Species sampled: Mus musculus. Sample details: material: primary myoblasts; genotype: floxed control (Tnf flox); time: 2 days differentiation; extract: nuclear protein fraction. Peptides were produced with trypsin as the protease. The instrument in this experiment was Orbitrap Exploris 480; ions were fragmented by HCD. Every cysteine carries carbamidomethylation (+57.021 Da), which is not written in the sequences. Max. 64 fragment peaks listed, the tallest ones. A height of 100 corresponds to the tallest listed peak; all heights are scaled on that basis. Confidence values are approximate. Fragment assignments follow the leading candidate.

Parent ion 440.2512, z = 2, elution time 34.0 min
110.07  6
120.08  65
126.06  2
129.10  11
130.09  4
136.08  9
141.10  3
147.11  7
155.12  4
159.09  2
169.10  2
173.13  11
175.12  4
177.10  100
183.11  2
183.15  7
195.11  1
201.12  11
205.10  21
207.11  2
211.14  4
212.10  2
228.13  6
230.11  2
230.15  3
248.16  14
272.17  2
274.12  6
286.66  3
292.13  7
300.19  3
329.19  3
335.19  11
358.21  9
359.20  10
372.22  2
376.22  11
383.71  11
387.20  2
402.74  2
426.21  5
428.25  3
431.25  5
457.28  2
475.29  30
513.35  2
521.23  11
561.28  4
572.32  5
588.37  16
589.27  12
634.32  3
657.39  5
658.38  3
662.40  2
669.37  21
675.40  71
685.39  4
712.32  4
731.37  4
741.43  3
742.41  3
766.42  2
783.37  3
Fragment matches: 147.11 y1 +K, 248.16 y2 +T, 376.22 y3 +Q, 475.29 y4 +V, 588.37 y5 +L, 675.40 y6 +S, 205.10 b2 +GF, 292.13 b3 +S, 129.10 y1-H2O, 130.09 y1-NH3, 230.15 y2-H2O, 358.21 y3-H2O, 359.20 y3-NH3, 457.28 y4-H2O, 657.39 y6-H2O, 658.38 y6-NH3, 402.74 y7-H2O(2+), 274.12 b3-H2O, 387.20 b4-H2O, 177.10 a2, 431.25 p-H2O(2+), 173.13 int(SL-CO), 183.11 int(SL-H2O), 201.12 int(SL), 212.10 int(QT-H2O), 228.13 int(VQ), 230.11 int(QT), 300.19 int(SLV), 428.25 int(SLVQ), 120.08 imm(F)
Top hit: GFSLVQTK
Probability correct: 99%
PTMs: none; Monoisotopic mass: 878.4862 Da; Cleavages seen: 6 of 7; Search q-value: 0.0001; Protein's organism: Mus musculus; Precursor neutral mass: 878.488 Da; Residues whose order the peaks leave open: G1-F2